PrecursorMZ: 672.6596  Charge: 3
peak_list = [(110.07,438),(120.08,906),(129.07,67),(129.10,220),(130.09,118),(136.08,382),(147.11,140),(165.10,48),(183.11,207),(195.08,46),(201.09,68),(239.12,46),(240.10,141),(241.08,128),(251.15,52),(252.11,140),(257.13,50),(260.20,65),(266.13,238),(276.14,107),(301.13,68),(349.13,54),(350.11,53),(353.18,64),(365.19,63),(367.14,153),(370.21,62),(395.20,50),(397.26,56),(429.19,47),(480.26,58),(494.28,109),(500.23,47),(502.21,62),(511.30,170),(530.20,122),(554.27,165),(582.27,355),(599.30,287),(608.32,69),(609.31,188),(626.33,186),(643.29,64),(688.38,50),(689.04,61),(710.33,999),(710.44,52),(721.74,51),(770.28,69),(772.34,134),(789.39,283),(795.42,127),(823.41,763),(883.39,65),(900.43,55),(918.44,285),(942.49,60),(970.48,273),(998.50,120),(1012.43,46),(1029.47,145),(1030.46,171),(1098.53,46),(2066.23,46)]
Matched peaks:
147.11	y1 +K
260.20	y2 +I
397.26	y3 +H
511.30	y4 +N
626.33	y5 +D
789.39	y6 +Y
395.20	y6^2+
918.44	y7 +E
582.27	b5
710.33	b6 +Q
823.41	b7 +L
970.48	b8 +F
129.10	y1-H2O
130.09	y1-NH3
494.28	y4-NH3
608.32	y5-H2O
609.31	y5-NH3
900.43	y7-H2O
1029.47	y8-NH3
183.11	a2
554.27	a5
795.42	a7
942.49	a8
251.15	int(HI)
252.11	int(NH)
266.13	int(HQ)
276.14	int(FQ)
301.13	int(YH)
365.19	int(NHI)
367.14	int(DNH)
429.19	int(YHQ)
500.23	int(AYHQ)
530.20	int(YDNH)
110.07	H immonium
120.08	F immonium
136.08	Y immonium
1030.46	y8-NH3 M+1
Candidate sequences: {"(-17.03)-QVAYHQLFQEYDNHIK": "99%"}
Monoisotopic mass: 2014.9537 Da
Precursor mass error: +1.6 ppm
Source protein: NF-kappa-B essential modulator (IKBKG, Q9Y6K9)
Residues: 231-246
Protein's organism: Homo sapiens

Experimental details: Sampled organism(s): Homo sapiens. Fragmented by HCD.